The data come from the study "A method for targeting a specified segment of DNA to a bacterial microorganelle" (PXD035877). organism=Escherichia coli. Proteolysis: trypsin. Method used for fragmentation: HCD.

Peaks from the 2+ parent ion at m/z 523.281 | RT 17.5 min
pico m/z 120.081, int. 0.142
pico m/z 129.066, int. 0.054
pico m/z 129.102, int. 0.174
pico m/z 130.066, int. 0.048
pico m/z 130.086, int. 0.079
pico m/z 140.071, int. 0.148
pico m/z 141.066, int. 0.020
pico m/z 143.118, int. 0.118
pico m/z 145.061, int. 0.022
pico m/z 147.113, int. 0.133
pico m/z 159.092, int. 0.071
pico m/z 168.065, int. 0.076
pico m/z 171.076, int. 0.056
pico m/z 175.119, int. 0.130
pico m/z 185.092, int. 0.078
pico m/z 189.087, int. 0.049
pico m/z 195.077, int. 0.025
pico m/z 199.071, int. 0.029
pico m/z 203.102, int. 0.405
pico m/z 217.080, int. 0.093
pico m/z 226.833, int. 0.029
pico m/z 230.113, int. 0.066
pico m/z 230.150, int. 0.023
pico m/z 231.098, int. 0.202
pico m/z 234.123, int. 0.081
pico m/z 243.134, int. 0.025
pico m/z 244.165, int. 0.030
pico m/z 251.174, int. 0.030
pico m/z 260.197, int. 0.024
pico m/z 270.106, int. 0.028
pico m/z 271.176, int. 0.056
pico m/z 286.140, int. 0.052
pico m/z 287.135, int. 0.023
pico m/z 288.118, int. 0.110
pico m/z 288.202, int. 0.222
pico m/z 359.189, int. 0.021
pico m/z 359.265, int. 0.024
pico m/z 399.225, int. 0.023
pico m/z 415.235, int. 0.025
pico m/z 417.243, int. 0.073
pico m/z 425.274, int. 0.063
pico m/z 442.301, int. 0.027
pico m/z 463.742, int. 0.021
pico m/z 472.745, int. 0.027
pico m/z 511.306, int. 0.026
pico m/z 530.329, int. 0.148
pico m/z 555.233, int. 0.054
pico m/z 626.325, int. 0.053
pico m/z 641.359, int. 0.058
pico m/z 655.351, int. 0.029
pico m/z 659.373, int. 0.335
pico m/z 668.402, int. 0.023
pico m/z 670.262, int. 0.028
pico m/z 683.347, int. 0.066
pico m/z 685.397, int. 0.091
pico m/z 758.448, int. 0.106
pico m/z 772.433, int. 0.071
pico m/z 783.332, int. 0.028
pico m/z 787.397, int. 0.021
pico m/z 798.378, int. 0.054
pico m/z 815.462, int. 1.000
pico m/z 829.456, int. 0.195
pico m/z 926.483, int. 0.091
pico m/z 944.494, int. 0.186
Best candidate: TQ[Deamidated]GVELEIR, 99%
Share of listed intensity explained: 55% | Cleavages seen: 8 of 8 | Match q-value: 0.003 | Source protein: Outer membrane lipoprotein SlyB (slyB, P0A906) | Observed mass: 1044.547 Da
Peak identities:
- 815.462: y7
- 203.102: a2
- 659.373: y5
- 288.202: y2
- 231.098: b2
- 944.494: y8
- 530.329: y4
- 175.119: y1
- 288.118: b3
- 758.448: y6
- 926.483: y8-18
- 417.243: y3
- 641.359: y5-18
- 271.176: y2-17
- 286.140: internal Q[Deamidated]GV
- 270.106: b3-18
- 243.134: internal EL
- 399.225: y7-18^2+